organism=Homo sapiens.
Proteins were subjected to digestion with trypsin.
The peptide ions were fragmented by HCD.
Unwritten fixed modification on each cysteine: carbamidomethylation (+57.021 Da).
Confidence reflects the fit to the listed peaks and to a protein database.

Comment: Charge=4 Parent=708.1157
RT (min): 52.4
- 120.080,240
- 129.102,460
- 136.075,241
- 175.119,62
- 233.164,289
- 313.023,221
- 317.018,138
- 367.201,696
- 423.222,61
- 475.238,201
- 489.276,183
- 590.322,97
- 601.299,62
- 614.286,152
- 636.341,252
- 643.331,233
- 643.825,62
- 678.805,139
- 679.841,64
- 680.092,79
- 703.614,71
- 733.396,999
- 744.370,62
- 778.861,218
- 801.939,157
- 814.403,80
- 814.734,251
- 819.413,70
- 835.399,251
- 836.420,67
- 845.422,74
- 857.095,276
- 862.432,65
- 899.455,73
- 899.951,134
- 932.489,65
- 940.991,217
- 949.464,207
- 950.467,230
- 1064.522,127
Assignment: LFKEWNITKLSIEYDSEPFGKER (confident, 99%)
Modifications: none; Error: -1.7 ppm; Protein: Cryptochrome-1 (CRY1, Q16526); Position in protein: 87-109; Precursor neutral mass: 2828.434 Da; Order taken from the database: E4-T8, S11-I12, Y14-D15, G20-E22
Ion assignments:
* 175.119 = y1
* 489.276 = y4
* 636.341 = y5
* 733.396 = y6
* 367.201 = y6(2+)
* 862.432 = y7
* 949.464 = y8
* 475.238 = y8(2+)
* 614.286 = y10(2+)
* 678.805 = y11(2+)
* 778.861 = y13(2+)
* 835.399 = y14(2+)
* 899.455 = y15(2+)
* 814.403 = y20(3+)
* 857.095 = y21(3+)
* 679.841 = y22(4+)
* 801.939 = b13(2+)
* 940.991 = b15(2+)
* 845.422 = y7-NH3
* 932.489 = b15-NH3(2+)
* 233.164 = a2
* 703.614 = p-H2O(4+)
* 120.080 = imm F
* 136.075 = imm Y
* 680.092 = y22(4+) iso1
* 899.951 = y15(2+) iso1
* 950.467 = y8 iso1